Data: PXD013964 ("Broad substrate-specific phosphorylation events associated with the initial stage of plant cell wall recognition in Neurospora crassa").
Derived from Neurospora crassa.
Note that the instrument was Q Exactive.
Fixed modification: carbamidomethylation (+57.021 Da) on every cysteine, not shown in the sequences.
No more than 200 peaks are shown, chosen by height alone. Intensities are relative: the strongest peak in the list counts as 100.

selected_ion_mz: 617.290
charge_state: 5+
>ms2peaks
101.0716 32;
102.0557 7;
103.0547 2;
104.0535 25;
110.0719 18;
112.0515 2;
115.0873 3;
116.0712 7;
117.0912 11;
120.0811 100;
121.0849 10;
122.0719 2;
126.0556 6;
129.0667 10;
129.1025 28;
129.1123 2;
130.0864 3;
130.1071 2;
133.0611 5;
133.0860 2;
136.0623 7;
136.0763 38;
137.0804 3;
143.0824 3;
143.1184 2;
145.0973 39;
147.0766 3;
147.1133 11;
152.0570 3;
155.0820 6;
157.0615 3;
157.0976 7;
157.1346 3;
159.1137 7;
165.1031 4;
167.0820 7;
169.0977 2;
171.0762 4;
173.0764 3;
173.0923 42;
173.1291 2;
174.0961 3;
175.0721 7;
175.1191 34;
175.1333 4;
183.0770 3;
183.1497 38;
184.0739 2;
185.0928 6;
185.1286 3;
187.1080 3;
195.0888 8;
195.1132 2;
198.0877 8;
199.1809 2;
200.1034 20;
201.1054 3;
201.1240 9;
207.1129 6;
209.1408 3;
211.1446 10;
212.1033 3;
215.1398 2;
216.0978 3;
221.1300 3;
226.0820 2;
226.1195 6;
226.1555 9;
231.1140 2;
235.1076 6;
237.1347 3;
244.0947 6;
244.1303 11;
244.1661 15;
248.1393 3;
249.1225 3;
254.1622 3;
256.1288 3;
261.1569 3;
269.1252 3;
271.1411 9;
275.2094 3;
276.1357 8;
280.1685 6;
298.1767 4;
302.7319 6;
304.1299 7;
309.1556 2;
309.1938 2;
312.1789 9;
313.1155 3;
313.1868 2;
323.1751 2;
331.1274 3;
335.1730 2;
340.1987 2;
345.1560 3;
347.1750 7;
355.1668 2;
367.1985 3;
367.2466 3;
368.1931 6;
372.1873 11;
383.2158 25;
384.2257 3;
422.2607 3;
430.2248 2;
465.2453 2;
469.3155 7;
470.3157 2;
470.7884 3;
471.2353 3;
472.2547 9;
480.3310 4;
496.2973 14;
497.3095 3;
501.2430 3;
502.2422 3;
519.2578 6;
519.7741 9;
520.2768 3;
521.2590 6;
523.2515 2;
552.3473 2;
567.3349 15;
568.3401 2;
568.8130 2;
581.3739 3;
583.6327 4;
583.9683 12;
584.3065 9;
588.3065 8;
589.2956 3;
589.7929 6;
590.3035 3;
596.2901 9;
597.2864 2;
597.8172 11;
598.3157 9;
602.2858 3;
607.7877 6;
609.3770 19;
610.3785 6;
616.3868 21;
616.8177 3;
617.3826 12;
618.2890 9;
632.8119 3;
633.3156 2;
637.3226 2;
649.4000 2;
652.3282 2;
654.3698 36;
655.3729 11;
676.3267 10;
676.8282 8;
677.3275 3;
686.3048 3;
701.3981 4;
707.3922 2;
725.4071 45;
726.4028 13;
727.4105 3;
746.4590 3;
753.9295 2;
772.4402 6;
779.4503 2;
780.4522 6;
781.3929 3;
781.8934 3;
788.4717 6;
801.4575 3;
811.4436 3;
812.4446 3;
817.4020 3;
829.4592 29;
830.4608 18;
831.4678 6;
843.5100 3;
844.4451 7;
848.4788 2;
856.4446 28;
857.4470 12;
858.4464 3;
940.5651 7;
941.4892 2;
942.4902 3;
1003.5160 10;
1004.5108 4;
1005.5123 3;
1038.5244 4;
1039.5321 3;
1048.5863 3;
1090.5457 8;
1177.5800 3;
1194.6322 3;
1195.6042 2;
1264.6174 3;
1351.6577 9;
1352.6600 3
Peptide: unassigned
Precursor neutral mass: 3081.414 Da